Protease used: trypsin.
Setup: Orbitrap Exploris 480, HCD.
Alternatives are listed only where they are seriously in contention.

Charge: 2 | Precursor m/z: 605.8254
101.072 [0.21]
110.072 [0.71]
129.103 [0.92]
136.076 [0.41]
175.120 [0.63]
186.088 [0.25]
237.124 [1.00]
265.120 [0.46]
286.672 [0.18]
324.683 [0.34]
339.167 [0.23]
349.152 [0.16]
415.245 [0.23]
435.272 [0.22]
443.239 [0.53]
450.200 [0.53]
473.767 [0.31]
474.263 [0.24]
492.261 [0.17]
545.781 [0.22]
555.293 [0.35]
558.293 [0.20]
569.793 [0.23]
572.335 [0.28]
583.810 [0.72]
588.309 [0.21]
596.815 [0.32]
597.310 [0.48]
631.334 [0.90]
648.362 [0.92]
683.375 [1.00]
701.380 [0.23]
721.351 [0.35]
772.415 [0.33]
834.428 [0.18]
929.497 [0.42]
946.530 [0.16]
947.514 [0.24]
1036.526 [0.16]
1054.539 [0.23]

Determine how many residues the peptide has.
10 residues long.

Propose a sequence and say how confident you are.
TYGQIPGYRR 0.99

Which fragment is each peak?
a2 = 237.12, y5 = 648.36, y5-NH3 = 631.33, y1 = 175.12, b4 = 450.20, precursor-NH3^2+ = 597.31, b2 = 265.12, y8-NH3 = 929.50, immonium Y = 136.08, y9^2+ = 555.29, y5^2+ = 324.68, precursor-H2O^2+ = 596.82, y8^2+ = 473.77, internal GQ = 186.09, immonium Q = 101.07, y8 = 946.53, internal YGQ = 349.15, b9 = 1036.53

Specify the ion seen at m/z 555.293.
m/z: 555.293 | Ion: y9^2+ | Description: the last 9 residues (YGQIPGYRR), charge 2+